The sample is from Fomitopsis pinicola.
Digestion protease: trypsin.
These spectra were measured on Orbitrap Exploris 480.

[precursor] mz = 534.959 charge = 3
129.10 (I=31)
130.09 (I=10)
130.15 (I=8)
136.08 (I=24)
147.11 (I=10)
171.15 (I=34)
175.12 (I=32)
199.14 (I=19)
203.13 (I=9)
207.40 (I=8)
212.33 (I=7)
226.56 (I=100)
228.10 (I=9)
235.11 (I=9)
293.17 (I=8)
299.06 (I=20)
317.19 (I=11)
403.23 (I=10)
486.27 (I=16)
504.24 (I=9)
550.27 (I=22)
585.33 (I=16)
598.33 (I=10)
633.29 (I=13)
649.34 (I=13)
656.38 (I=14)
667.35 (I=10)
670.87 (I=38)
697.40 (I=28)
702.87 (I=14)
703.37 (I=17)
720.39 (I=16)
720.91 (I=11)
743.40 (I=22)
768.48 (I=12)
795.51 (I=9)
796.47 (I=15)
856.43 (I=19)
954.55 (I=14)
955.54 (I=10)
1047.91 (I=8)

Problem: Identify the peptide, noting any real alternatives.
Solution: VVVRENVSAVM[+15.9949]IDR
Confidence in the match: 0.99
Could also be: -

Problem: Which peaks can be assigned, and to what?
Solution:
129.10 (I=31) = none
130.09 (I=10) = none
130.15 (I=8) = none
136.08 (I=24) = none
147.11 (I=10) = none
171.15 (I=34) = a2
175.12 (I=32) = y1
199.14 (I=19) = b2
203.13 (I=9) = none
207.40 (I=8) = none
212.33 (I=7) = none
226.56 (I=100) = none
228.10 (I=9) = none
235.11 (I=9) = none
293.17 (I=8) = none
299.06 (I=20) = none
317.19 (I=11) = none
403.23 (I=10) = y3
486.27 (I=16) = y4-CH4SO
504.24 (I=9) = none
550.27 (I=22) = y4
585.33 (I=16) = none
598.33 (I=10) = none
633.29 (I=13) = none
649.34 (I=13) = y5
656.38 (I=14) = y6-CH4SO
667.35 (I=10) = none
670.87 (I=38) = y12-CH4SO^2
697.40 (I=28) = b6
702.87 (I=14) = y12^2
703.37 (I=17) = y12^2 M+1
720.39 (I=16) = none
720.91 (I=11) = none
743.40 (I=22) = y13-H2O^2
768.48 (I=12) = a7
795.51 (I=9) = none
796.47 (I=15) = b7
856.43 (I=19) = none
954.55 (I=14) = b9
955.54 (I=10) = none
1047.91 (I=8) = none